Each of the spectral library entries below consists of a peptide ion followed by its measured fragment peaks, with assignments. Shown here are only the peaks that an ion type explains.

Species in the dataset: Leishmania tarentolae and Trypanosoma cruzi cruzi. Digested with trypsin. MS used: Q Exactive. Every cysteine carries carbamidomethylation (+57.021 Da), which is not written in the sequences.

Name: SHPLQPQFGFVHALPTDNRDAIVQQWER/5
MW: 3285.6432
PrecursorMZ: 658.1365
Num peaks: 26
226.119 58 internal-QP
304.164 12 y_2
322.151 11 b_3
322.186 7 internal-HAL
339.203 65 internal-PLQ
352.164 9 internal-FGF
407.241 10 a_4
435.236 51 b_4
490.240 30 y_3
535.299 13 a_5
545.285 6 b_5-H2O
546.271 6 b_5-NH3
563.294 100 b_5
601.277 8 y_4-NH3
618.298 33 y_4
660.345 8 b_6
676.345 10 internal-PQFGFV
707.864 13 y_11++
729.331 11 y_5-NH3
746.362 22 y_5
788.403 8 b_7
845.426 5 y_6
864.432 12 y_14++
920.969 9 y_15++
1025.025 8 y_17++
1029.554 6 y_8
Estimated confidence: high, 99%

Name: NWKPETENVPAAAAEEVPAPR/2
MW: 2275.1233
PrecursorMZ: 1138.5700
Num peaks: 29
159.092 9 immonium W
272.172 4 y_2
273.135 82 a_2
283.117 7 b_2-H2O
284.102 10 b_2-NH3
301.130 63 b_2
315.182 8 internal-WK
411.215 3 b_3-H2O
412.197 13 b_3-NH3
429.225 8 b_3
440.262 20 y_4
457.191 3 internal-PETE
539.330 11 y_5
571.236 5 internal-PETEN
655.321 4 b_5
668.372 5 y_6
670.304 16 internal-PETENV
868.457 5 y_8
939.493 6 y_9
988.506 5 y_19++
999.451 4 b_8
1010.525 4 y_10
1098.522 12 b_9
1178.617 79 y_12
1277.689 8 y_13
1391.728 12 y_14
1520.760 6 y_15
1621.822 8 y_16
1847.915 100 y_18
Estimated confidence: high, 99%

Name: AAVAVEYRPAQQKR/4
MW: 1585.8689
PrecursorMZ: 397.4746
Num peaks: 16
115.087 28 a_2
136.075 4 immonium Y
143.081 11 b_2
143.118 66 internal-AV-CO
171.113 24 internal-AV
175.118 25 y_1
242.150 5 b_3
425.569 5 y_10+++
523.795 68 y_8++
579.311 11 y_9-H2O++
579.806 16 y_9-NH3++
588.317 100 y_9++
637.850 78 y_10++
664.856 6 y_11-NH3++
673.369 85 y_11++
727.420 20 y_6
Estimated confidence: high, 99%